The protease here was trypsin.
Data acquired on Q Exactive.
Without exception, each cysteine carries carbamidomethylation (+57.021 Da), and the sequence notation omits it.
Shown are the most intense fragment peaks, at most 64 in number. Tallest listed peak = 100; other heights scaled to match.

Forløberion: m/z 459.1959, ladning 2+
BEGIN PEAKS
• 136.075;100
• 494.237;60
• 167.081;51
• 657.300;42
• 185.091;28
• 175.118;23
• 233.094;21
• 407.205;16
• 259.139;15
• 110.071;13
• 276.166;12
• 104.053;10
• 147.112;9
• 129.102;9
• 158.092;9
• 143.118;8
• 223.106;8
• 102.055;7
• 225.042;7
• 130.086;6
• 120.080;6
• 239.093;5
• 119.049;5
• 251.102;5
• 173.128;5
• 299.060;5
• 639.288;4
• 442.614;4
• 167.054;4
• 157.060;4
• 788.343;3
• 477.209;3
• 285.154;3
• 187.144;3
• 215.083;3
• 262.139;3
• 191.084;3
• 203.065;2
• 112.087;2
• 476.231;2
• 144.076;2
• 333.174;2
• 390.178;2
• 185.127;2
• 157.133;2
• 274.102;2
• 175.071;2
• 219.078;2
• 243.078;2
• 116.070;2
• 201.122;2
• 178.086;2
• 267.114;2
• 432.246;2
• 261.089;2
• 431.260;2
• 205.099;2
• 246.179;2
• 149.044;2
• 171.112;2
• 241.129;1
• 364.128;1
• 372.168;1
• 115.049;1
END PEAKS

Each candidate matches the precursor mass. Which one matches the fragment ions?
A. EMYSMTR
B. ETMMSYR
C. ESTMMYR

A, sequence EMYSMTR. Matched ions (b and y): 7 for A, 2 for B and 2 for C.

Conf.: firm
Assigned peaks: 175.118 -> y1, 276.166 -> y2, 407.205 -> y3, 494.237 -> y4, 657.300 -> y5, 788.343 -> y6, 261.089 -> b2, 158.092 -> y1-NH3, 259.139 -> y2-NH3, 390.178 -> y3-NH3, 476.231 -> y4-H2O, 477.209 -> y4-NH3, 639.288 -> y5-H2O, 243.078 -> b2-H2O, 102.055 -> a1, 233.094 -> a2, 191.084 -> internal SM-CO, 219.078 -> internal SM, 223.106 -> internal YS-CO, 251.102 -> internal YS, 104.053 -> M immonium, 112.087 -> R-NH3 immonium, 136.075 -> Y immonium